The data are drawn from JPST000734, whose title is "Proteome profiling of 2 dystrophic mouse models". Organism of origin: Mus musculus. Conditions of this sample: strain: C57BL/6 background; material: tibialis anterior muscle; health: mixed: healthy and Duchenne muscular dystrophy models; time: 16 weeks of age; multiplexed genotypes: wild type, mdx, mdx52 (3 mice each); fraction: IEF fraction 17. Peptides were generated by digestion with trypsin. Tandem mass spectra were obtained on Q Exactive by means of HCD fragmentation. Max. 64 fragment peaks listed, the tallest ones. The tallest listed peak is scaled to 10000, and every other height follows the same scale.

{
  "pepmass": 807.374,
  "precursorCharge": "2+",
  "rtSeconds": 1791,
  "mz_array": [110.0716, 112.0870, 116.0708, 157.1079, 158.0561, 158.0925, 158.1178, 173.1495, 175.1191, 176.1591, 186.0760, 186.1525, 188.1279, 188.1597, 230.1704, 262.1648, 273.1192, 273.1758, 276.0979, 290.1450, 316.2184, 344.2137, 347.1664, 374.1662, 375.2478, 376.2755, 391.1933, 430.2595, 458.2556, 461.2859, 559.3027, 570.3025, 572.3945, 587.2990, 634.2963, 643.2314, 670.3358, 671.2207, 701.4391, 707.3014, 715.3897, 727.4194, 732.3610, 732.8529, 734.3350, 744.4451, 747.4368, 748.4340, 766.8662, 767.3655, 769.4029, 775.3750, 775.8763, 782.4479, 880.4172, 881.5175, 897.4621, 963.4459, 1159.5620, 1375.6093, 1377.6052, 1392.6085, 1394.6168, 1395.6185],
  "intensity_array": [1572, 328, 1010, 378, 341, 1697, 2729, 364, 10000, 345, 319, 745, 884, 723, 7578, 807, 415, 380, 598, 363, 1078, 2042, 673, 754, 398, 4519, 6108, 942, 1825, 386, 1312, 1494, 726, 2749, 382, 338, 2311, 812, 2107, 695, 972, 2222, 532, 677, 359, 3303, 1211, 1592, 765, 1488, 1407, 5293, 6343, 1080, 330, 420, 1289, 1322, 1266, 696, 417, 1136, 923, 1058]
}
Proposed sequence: [TMT6plex]-NNEM[Oxidation]VQFN[Deamidated]TDR
Probability: 95%
Mods: a TMT 6/10/11-plex tag on the N-terminus, oxidation on M4 and deamidation on N8
Molecular formula: C63[13C]4H105N18[15N]O25S
Matched intensity: 57%
Bonds covered: 7 of 10
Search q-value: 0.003
Source protein: Myotilin (Myot, Q9JIF9)
Protein's organism: Mus musculus
Peaks accounted for: immonium R-NH3 = 112.0870 | y1-H2O = 157.1079 | y1-NH3 = 158.0925 | y1 = 175.1191 | intact tag = 230.1704 | y2-NH3 = 273.1192 | y2 = 290.1450 | a1 = 316.2184 | b1 = 344.2137 | y3-NH3 = 374.1662 | y3 = 391.1933 | a2 = 430.2595 | b2 = 458.2556 | a3 = 559.3027 | b3 = 587.2990 | b4-CH4SO = 670.3358 | b4 = 734.3350 | b5-CH4SO = 769.4029 | prec-CH4SO++ = 775.3750 | prec-CH4SO++ iso1 = 775.8763 | y7 = 880.4172 | b6-CH4SO = 897.4621 | b8-CH4SO = 1159.5620